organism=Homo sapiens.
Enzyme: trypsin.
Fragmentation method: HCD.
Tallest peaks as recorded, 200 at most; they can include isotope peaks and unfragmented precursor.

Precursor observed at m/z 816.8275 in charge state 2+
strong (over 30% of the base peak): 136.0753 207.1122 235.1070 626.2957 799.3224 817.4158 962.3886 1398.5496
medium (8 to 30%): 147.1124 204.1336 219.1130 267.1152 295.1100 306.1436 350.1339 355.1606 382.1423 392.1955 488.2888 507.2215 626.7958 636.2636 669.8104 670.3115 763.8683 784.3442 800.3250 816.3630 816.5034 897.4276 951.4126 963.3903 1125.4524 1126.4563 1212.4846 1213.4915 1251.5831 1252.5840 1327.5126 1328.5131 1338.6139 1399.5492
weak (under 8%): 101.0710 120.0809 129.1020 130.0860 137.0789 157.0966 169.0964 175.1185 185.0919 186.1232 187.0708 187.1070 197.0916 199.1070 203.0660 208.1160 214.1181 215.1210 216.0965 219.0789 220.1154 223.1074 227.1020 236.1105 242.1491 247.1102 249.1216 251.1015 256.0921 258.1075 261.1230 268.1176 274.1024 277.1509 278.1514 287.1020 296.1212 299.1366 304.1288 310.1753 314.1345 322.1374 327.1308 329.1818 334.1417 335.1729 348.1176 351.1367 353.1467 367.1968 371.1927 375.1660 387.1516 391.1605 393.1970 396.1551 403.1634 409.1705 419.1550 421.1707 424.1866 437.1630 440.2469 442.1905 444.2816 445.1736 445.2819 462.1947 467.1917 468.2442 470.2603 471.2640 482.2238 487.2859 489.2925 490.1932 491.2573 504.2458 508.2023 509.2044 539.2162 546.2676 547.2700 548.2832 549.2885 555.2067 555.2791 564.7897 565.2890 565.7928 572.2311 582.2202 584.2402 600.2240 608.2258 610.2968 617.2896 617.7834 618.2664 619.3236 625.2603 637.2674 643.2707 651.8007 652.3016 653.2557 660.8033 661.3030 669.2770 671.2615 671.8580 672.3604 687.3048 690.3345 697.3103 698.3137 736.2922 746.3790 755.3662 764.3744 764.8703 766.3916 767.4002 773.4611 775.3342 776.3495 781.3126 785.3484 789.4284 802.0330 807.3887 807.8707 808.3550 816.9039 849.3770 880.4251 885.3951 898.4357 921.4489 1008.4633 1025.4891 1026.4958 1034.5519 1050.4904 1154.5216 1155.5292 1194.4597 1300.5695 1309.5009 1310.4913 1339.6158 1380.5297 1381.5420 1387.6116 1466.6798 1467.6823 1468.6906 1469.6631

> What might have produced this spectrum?
AYADSYYYEDGGMK
How sure: 99%

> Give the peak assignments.
m/z 129.1020: y1-H2O
m/z 130.0860: y1-NH3
m/z 136.0753: immonium Y
m/z 137.0789: immonium Y isotope
m/z 147.1124: y1
m/z 187.0708: internal-AD
m/z 203.0660: internal-DS
m/z 207.1122: a2
m/z 208.1160: a2 isotope
m/z 223.1074: internal-SY-CO
m/z 235.1070: b2
m/z 236.1105: b2 isotope
m/z 251.1015: internal-SY
m/z 256.0921: internal-ADS-H2O
m/z 261.1230: y2-NH3
m/z 274.1024: internal-ADS
m/z 278.1514: y2
m/z 299.1366: internal-YY-CO
m/z 306.1436: b3
m/z 327.1308: internal-YY
m/z 335.1729: y3
m/z 350.1339: internal-YAD
m/z 351.1367: internal-YAD isotope
m/z 375.1660: y4-NH3
m/z 391.1605: y7-H2O(2+)
m/z 392.1955: y4
m/z 393.1970: y4 isotope
m/z 403.1634: b4-H2O
m/z 421.1707: b4
m/z 437.1630: internal-YADS
m/z 490.1932: b5-H2O
m/z 507.2215: y5
m/z 508.2023: b5
m/z 509.2044: b5 isotope
m/z 636.2636: y6
m/z 637.2674: y6 isotope
m/z 643.2707: a6
m/z 653.2557: b6-H2O
m/z 671.2615: b6
m/z 781.3126: y13(2+)
m/z 799.3224: y7
m/z 800.3250: y7 isotope
m/z 962.3886: y8
m/z 963.3903: y8 isotope
m/z 1125.4524: y9
m/z 1126.4563: y9 isotope
m/z 1212.4846: y10
m/z 1213.4915: y10 isotope
m/z 1309.5009: y11-H2O
m/z 1327.5126: y11
m/z 1328.5131: y11 isotope
m/z 1380.5297: y12-H2O
m/z 1381.5420: y12-H2O isotope
m/z 1398.5496: y12
m/z 1399.5492: y12 isotope

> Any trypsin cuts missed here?
The peptide contains none.

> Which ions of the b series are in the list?
b2, b3, b4, b5 and b6.